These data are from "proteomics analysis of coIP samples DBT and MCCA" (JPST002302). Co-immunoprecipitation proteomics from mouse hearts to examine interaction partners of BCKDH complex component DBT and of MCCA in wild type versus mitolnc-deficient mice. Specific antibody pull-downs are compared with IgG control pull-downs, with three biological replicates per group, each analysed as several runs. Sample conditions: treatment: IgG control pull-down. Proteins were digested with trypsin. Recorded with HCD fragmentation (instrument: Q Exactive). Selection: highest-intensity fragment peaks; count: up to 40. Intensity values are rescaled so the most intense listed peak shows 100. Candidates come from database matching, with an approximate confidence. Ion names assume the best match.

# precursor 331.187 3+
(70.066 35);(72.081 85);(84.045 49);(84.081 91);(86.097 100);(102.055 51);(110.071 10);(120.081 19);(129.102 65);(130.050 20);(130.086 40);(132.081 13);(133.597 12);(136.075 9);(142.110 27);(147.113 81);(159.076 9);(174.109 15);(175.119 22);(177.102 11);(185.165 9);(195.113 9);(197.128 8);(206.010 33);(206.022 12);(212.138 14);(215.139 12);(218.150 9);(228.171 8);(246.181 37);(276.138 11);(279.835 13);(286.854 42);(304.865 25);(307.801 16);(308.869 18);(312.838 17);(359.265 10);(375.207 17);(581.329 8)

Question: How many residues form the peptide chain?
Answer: Residues: 8.

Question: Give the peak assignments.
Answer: [(72.081, "imm. V"), (84.045, "imm. E-18"), (84.081, "imm. K-17"), (86.097, "imm. L/I"), (102.055, "imm. E"), (129.102, "y1-18"), (130.086, "y1-17"), (147.113, "y1"), (212.138, "b2-64"), (228.171, "y2-18"), (246.181, "y2"), (276.138, "b2"), (359.265, "y3"), (375.207, "b3")]

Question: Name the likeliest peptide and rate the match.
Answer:
- KM[+15.9949]VEEIVK (very strong)

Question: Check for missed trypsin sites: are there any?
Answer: 1 altogether: after K1.

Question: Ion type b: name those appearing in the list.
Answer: b2 and b3.